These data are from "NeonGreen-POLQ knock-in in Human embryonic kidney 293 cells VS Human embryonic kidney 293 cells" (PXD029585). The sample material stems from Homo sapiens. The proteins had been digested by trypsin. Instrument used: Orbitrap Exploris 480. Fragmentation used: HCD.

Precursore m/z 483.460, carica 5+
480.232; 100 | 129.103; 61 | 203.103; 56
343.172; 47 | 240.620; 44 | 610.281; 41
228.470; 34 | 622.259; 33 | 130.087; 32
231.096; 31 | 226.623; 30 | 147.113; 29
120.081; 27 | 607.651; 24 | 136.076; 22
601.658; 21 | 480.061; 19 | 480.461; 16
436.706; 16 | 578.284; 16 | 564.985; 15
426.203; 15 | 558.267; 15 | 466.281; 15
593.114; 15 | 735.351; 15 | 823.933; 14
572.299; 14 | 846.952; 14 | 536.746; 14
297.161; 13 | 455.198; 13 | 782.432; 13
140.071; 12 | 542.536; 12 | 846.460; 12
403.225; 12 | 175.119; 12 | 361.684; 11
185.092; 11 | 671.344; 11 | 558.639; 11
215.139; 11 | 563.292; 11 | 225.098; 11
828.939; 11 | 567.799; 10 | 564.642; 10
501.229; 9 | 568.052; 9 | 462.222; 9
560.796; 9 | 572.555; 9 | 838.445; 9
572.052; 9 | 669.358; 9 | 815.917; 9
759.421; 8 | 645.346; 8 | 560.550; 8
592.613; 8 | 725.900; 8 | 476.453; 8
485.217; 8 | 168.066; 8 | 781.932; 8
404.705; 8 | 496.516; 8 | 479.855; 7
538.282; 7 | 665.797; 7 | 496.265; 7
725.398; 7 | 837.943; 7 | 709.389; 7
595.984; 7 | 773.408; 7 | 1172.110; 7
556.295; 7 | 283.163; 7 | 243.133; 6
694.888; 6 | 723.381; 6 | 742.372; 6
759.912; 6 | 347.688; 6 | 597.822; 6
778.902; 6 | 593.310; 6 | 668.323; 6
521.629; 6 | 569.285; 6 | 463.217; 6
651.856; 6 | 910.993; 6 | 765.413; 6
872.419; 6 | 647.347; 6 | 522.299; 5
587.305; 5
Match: RADHLEELLEQHRRPTPSTK (confidence 90%)
Mods: none; Backbone bonds with an ion: 8 of 19; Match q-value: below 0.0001; Species: Homo sapiens; Observed mass: 2412.264 Da; Stretches of unproven order: R1-D3, L9-E10, Q11-T19
Annotation:
b4 480.232
y1-H2O 129.103
b3 343.172
b4++ 240.620
y1-NH3 130.087
y1 147.113
y15+++ 607.651
prec-NH3^5 480.061
b7++ 426.203
b5++ 297.161
y13++ iso1 782.432
y14++ 846.460
y10+++ 403.225
b6++ 361.684
y14+++ 564.642
b4-H2O 462.222
y14-NH3++ iso1 838.445
y16+++ 645.346
y12++ iso1 725.900
y13++ 781.932
prec-H2O^5 479.855
y12++ 725.398
y14-NH3++ 837.943
b5 593.310
y13+++ 521.629
y15++ 910.993